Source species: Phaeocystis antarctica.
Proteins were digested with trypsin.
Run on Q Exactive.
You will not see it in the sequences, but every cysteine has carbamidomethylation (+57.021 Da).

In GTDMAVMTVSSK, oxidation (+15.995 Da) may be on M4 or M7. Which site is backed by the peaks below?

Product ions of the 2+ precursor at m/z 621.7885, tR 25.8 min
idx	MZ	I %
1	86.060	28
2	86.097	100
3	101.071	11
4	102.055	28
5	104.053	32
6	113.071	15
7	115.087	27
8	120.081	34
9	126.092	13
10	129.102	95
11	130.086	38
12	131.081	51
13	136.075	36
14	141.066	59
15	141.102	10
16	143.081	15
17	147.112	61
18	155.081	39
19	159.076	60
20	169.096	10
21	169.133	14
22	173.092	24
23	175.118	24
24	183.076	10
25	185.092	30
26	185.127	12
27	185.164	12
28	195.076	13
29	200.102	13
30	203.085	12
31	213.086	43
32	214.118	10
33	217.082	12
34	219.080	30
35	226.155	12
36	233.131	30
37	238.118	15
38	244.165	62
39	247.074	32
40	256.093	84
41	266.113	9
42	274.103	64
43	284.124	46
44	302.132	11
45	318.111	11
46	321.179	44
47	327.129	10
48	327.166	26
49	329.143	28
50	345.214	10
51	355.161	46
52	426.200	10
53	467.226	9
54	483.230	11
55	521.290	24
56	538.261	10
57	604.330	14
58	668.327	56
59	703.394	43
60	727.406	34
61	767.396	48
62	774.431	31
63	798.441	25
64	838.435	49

Site assignment: M7 (GTDMAVM(+15.99)TVSSK). ion(s): y6 at 668.327, y7 at 767.396 and y8 at 838.435 | fits: M7 | does not fit: M4.

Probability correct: 99%
Fragment ions: 104.053 immonium M, 129.102 y1-18, 130.086 y1-17, 131.081 a2, 141.066 b2-18, 147.112 y1, 159.076 b2, 256.093 b3-18, 274.103 b3, 318.111 int DMA, 321.179 y3, 521.290 y5, 604.330 y6-64, 668.327 y6, 703.394 y7-64, 767.396 y7, 774.431 y8-64, 838.435 y8